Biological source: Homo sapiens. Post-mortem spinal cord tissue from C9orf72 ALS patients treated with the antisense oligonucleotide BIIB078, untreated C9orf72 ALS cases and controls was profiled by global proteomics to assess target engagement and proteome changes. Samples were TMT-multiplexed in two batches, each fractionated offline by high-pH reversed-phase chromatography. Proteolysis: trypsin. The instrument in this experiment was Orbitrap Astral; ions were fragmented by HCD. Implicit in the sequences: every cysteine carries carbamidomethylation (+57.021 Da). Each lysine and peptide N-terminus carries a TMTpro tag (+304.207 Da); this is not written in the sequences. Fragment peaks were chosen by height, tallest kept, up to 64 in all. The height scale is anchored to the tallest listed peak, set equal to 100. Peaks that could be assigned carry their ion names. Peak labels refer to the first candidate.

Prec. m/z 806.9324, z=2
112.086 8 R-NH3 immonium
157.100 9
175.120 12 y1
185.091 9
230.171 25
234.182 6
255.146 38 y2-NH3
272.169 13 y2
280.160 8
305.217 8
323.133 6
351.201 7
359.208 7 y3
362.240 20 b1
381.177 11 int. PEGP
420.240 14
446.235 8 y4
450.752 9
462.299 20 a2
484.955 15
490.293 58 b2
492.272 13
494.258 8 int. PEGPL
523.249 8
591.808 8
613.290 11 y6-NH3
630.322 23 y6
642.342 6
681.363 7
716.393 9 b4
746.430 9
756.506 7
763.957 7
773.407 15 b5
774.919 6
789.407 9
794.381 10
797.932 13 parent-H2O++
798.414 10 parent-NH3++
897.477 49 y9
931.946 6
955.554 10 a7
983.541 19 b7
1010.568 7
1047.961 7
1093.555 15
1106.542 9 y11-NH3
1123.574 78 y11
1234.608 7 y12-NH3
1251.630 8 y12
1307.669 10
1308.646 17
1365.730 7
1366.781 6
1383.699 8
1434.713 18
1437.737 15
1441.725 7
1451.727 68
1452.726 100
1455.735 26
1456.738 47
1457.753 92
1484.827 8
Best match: GQPEGPLPSSSPR (confident)
Modifications: only the fixed ones; Theoretical neutral mass: 1611.8541 Da; Mass error: -2.4 ppm; Share of listed intensity explained: 41%; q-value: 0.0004; Organism: Homo sapiens; Stretches of unproven order: P3-E4, P6-L7, P8-S9